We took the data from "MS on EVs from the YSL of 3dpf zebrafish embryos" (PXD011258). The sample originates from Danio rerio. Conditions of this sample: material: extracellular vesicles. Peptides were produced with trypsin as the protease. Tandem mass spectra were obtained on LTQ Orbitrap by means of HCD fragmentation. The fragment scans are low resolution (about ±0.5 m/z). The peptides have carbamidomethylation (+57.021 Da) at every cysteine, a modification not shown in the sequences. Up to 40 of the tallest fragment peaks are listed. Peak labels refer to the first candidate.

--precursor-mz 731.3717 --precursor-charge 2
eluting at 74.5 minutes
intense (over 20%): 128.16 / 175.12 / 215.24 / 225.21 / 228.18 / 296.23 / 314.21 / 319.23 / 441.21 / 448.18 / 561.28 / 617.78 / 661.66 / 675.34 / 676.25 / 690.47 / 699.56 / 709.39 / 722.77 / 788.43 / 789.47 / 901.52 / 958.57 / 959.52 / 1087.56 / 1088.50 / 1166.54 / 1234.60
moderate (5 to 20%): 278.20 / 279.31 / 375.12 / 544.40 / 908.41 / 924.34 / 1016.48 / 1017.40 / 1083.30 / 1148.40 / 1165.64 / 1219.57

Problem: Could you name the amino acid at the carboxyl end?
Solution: Arginine, written R.

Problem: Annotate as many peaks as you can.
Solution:
y(1) +R	175.12
y(3) +SG	319.23
y(4) +E	448.18
y(6) +NL	675.34
y(7) +L	788.43
y(8) +L	901.52
y(9) +G	958.57
y(10) +E	1087.56
y(11) +M[Oxidation]	1234.60
y(11)^2	617.78
b(2) +IN	228.18
b(3) +M[Oxidation]	375.12
y(5) or b(5)	561.28
precursor-H2O^2	722.77
y(6)+i	676.25
y(7)+i	789.47
y(9)+i	959.52
y(10)+i	1088.50

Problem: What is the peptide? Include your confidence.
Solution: INM[Oxidation]EGLLNLESGR
P(correct): 99%

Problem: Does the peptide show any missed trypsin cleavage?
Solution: No missed sites.

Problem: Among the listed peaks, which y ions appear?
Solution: y1, y3, y4, y6, y7, y8, y9, y10 and y11.